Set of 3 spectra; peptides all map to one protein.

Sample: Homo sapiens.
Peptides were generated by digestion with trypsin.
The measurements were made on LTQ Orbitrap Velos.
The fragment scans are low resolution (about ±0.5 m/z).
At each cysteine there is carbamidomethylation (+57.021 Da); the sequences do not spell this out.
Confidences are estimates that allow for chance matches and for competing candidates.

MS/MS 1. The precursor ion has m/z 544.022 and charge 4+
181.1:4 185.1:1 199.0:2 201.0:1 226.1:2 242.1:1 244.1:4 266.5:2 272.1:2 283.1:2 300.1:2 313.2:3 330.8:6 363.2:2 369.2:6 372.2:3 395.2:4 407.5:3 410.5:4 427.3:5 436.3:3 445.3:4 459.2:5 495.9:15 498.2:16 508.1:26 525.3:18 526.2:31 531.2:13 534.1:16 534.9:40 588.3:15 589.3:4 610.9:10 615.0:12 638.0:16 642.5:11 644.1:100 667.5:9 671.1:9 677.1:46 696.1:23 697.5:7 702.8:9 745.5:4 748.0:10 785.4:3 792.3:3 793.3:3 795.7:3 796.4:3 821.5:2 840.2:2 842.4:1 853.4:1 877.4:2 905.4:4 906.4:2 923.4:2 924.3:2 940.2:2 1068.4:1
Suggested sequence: SGVSDHWALDDHHALHLTR[Label:13C(6)]
Probability correct: 0.99
Could also be: none
Annotated peaks:
- y1, 181.1
- y3, 395.2
- y7^2, 427.3
- y8^2, 495.9
- y10^2, 610.9
- y11^2, 667.5
- y12^2, 702.8
- y13^3, 531.2
- y15^3, 615.0
- y16^3, 644.1
- y17^3, 677.1
- y18^3, 696.1
- b3, 244.1
- b8, 840.2
- b10, 1068.4
- b10^2, 534.9
- b3-18, 226.1
- b4-18, 313.2

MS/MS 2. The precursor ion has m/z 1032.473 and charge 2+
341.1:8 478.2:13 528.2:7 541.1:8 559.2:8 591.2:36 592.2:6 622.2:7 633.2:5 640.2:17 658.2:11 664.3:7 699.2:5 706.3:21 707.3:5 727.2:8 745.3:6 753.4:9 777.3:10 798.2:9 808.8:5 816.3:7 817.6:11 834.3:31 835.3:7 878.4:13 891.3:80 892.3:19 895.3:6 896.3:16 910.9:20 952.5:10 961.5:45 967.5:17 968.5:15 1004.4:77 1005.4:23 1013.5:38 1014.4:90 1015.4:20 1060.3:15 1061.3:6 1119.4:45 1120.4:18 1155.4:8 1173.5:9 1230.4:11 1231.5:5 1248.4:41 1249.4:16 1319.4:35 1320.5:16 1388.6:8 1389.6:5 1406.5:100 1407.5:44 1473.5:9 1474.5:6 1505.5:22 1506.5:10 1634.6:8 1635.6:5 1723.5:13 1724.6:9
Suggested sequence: AATGEEVSAEDLGGADLHCR[Label:13C(6)]
Probability correct: 0.99
Could also be: none
Annotated peaks:
- y2, 341.1
- y3, 478.2
- y4, 591.2
- y5, 706.3
- y6, 777.3
- y7, 834.3
- y8, 891.3
- y9, 1004.4
- y10, 1119.4
- y11, 1248.4
- y12, 1319.4
- y13, 1406.5
- y14, 1505.5
- y14^2, 753.4
- y15, 1634.6
- y17^2, 910.9
- y18^2, 961.5
- b6, 559.2
- b7, 658.2
- b8, 745.3
- b11, 1060.3
- b12, 1173.5
- b13, 1230.4
- b16, 1473.5
- b18, 1723.5
- y13-18, 1388.6
- y15-18^2, 808.8
- y18-18^2, 952.5
- b6-18, 541.1
- b7-18, 640.2
- b8-18, 727.2
- b9-18, 798.2
- b12-18, 1155.4
- y4 iso1, 592.2
- y5 iso1, 707.3
- y7 iso1, 835.3
- y8 iso1, 892.3
- y9 iso1, 1005.4
- b11 iso1, 1061.3
- y10 iso1, 1120.4
- y11 iso1, 1249.4
- y12 iso1, 1320.5
- y13 iso1, 1407.5
- b16 iso1, 1474.5
- y14 iso1, 1506.5
- y15 iso1, 1635.6
- b18 iso1, 1724.6

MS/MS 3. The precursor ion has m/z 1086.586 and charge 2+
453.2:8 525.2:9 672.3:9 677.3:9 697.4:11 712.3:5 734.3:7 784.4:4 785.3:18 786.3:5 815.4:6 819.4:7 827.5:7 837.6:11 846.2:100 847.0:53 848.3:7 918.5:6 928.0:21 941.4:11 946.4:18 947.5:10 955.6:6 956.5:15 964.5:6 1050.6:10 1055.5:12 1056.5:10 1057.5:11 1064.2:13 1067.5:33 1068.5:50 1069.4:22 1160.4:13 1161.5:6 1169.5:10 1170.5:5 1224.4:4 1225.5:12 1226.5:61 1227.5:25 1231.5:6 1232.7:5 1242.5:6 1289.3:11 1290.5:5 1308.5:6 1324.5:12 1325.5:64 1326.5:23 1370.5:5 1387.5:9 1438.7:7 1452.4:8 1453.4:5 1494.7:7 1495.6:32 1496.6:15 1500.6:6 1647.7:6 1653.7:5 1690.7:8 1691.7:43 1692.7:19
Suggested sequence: IFGYPVGIVGNNGVLFSESAK[Label:2H(4)]
Probability correct: 0.99
Could also be: none
Annotated peaks:
- y5, 525.2
- y6, 672.3
- y7, 785.3
- y9, 941.4
- y10, 1055.5
- y11, 1169.5
- y12, 1226.5
- y13, 1325.5
- y14, 1438.7
- y15, 1495.6
- y17, 1691.7
- y17^2, 846.2
- y18^2, 928.0
- y19^2, 956.5
- b6, 677.3
- b7, 734.3
- b9, 946.4
- b12, 1231.5
- b14, 1387.5
- b15, 1500.6
- b16, 1647.7
- y13-17, 1308.5
- b14-17, 1370.5
- a4, 453.2
- a8, 819.4
- a9, 918.5
- y7 iso1, 786.3
- b9 iso1, 947.5
- y10 iso1, 1056.5
- y11 iso1, 1170.5
- y12 iso1, 1227.5
- b12 iso1, 1232.7
- y13 iso1, 1326.5
- y15 iso1, 1496.6
- y17 iso1, 1692.7

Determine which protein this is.
Methylcrotonoyl-CoA carboxylase beta chain, mitochondrial (MCCC2, Q9HCC0).

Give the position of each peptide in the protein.
AATGEEVSAEDLGGADLHCR (249-268), SGVSDHWALDDHHALHLTR (270-288), IFGYPVGIVGNNGVLFSESAK (362-382).

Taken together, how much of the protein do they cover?
11% of the sequence (60 out of 563 residues).